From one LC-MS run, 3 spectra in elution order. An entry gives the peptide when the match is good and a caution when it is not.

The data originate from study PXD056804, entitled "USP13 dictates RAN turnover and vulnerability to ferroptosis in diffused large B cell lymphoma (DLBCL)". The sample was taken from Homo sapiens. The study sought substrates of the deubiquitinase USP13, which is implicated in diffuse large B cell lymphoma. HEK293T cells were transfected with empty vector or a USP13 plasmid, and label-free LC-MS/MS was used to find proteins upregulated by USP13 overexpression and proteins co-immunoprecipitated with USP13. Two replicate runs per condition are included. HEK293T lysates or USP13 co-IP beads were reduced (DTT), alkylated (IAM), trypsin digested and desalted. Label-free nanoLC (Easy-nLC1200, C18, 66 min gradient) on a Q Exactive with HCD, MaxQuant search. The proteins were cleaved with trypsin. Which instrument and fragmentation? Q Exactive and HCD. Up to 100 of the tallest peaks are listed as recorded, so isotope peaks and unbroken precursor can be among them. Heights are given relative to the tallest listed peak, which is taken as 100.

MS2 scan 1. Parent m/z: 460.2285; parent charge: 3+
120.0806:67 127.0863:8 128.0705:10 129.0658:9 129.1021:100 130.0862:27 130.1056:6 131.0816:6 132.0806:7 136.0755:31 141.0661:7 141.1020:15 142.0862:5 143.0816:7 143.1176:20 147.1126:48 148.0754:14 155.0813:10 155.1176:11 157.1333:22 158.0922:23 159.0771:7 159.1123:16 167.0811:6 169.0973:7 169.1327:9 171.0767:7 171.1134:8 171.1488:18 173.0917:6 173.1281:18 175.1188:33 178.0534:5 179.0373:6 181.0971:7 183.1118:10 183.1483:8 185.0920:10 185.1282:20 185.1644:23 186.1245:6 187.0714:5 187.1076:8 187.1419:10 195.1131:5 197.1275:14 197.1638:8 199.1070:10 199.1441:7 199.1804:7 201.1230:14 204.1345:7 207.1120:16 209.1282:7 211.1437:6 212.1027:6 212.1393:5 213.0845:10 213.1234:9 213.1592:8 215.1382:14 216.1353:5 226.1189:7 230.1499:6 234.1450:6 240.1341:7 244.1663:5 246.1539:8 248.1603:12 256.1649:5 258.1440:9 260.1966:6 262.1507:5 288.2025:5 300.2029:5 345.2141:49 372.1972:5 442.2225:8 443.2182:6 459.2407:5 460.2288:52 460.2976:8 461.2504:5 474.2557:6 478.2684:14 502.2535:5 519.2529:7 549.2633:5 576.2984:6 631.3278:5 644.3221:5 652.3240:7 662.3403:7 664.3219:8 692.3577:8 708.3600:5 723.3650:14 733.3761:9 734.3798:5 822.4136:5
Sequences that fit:
#1 KKEEEEEETPK isolated at M+3 (prob. 95%)
Peaks accounted for: 147.11 -> y1, 244.17 -> y2, 345.21 -> y3, 474.26 -> y4, 129.10 -> b2++, 258.14 -> b4++, 644.32 -> b5, 130.09 -> y1-NH3

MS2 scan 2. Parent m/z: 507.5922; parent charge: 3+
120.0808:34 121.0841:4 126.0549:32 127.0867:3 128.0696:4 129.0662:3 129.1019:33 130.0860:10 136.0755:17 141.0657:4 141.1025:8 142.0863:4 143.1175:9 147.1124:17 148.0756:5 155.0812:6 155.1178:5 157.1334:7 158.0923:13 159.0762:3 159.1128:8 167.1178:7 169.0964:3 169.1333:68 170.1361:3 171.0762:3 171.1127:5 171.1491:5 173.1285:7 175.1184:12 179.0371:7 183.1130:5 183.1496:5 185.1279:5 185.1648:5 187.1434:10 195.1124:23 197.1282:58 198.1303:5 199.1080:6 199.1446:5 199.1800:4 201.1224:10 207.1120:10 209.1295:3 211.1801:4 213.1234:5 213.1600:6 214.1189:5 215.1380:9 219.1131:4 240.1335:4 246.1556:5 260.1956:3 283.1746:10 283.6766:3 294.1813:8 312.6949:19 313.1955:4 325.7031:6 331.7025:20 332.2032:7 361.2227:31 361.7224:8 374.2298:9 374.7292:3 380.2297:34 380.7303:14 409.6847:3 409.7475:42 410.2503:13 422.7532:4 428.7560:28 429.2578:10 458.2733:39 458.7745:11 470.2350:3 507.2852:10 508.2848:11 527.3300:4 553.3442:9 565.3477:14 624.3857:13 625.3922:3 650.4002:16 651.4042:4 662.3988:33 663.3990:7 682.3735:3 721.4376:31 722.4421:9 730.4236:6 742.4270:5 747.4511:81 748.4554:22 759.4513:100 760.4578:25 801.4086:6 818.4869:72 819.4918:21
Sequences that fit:
#1 DEEETPAPIYRAK isolated at M+2 (prob. 75%)
#2 something else (prob. 25%)
Peaks accounted for: 147.11 -> y1, 650.40 -> y5, 325.70 -> y5++, 747.45 -> y6, 374.23 -> y6++, 818.49 -> y7, 409.75 -> y7++, 458.27 -> y8++, 129.10 -> y1-H2O, 130.09 -> y1-NH3, 201.12 -> y2-NH3, 730.42 -> y6-NH3, 136.08 -> immonium Y, 374.73 -> y6++ 13C, 410.25 -> y7++ 13C, 458.77 -> y8++ 13C, 651.40 -> y5 13C, 748.46 -> y6 13C, 819.49 -> y7 13C

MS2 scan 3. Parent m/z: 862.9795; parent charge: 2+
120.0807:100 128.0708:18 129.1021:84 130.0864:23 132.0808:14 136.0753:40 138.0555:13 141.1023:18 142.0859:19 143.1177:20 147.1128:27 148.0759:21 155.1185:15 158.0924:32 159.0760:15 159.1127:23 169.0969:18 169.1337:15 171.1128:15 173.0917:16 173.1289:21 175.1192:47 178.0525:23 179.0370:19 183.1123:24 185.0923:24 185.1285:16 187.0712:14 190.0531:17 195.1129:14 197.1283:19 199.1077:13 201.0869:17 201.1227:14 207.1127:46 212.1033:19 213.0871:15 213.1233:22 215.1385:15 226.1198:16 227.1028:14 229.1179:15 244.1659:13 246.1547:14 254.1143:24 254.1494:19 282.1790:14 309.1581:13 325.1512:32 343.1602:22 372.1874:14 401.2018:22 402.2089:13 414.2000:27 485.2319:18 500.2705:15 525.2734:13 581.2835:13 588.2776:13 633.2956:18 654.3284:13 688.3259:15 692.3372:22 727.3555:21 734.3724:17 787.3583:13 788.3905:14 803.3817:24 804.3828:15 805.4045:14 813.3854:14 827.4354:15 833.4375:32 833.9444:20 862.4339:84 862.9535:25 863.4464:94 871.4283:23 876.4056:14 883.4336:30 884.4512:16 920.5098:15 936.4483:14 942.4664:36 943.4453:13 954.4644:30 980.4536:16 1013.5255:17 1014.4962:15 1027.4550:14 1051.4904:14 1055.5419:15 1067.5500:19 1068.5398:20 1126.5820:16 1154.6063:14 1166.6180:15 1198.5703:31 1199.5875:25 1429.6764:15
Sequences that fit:
#1 VTAEVVLAHLGGGSTSRA (prob. 90%)
Peaks accounted for: 246.15 -> y2, 692.34 -> y8, 805.40 -> y9, 942.47 -> y10, 1013.53 -> y11, 1126.58 -> y12, 201.12 -> b2, 401.20 -> b4, 500.27 -> b5, 920.51 -> b9, 788.39 -> y9-NH3, 183.11 -> b2-H2O, 254.15 -> b3-H2O, 173.13 -> a2, 244.17 -> a3